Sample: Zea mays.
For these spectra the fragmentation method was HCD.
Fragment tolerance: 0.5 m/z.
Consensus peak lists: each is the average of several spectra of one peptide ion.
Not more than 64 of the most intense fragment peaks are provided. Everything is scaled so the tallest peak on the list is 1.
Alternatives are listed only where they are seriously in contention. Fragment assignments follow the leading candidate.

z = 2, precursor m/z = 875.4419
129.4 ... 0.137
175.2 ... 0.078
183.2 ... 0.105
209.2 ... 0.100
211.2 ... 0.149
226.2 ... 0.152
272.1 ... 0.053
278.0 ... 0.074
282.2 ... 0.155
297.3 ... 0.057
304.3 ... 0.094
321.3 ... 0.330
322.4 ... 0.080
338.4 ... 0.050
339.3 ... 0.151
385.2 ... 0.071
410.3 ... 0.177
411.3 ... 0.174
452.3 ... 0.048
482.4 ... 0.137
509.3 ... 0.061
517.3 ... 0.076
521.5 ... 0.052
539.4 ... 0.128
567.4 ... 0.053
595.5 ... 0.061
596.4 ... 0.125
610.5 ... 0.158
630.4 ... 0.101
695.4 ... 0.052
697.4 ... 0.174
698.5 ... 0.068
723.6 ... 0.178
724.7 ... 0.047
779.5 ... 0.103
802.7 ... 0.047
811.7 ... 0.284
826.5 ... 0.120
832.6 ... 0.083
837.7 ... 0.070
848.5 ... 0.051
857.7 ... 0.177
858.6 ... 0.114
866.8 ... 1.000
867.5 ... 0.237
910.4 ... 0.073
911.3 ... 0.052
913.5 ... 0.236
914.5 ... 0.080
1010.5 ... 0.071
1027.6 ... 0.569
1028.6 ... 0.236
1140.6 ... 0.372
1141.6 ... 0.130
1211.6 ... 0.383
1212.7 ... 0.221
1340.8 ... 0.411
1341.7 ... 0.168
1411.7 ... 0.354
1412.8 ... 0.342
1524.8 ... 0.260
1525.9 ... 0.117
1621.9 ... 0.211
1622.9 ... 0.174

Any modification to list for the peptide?
No modifications to list.

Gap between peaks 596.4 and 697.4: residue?
The gap amounts to 101.0; the matching residue is threonine (T) at residue mass 101.0.

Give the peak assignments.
[(175.2, "y1"), (209.2, "b2-NH3"), (226.2, "b2"), (321.3, "b3-H2O"), (338.4, "y2"), (339.3, "b3"), (410.3, "b4"), (452.3, "y3"), (509.3, "y4"), (521.5, "b5-H2O"), (539.4, "b5"), (596.4, "y5"), (610.5, "b6"), (695.4, "a7"), (697.4, "y6"), (698.5, "y6 13C"), (723.6, "b7"), (724.7, "b7 13C"), (802.7, "y15-H2O 2+"), (811.7, "y15 2+"), (826.5, "y7"), (837.7, "b8"), (866.8, "prec-H2O 2+"), (913.5, "y8"), (914.5, "y8 13C"), (1010.5, "y9-NH3"), (1027.6, "y9"), (1028.6, "y9 13C"), (1140.6, "y10"), (1141.6, "y10 13C"), (1211.6, "y11"), (1212.7, "y11 13C"), (1340.8, "y12"), (1341.7, "y12 13C"), (1411.7, "y13"), (1524.8, "y14"), (1525.9, "y14 13C"), (1621.9, "y15"), (1622.9, "y15 13C")]

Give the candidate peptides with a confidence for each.
KPLAEAINSETSGNYR
How sure: near certain

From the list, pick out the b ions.
b2, b3, b4, b5, b6, b7 and b8.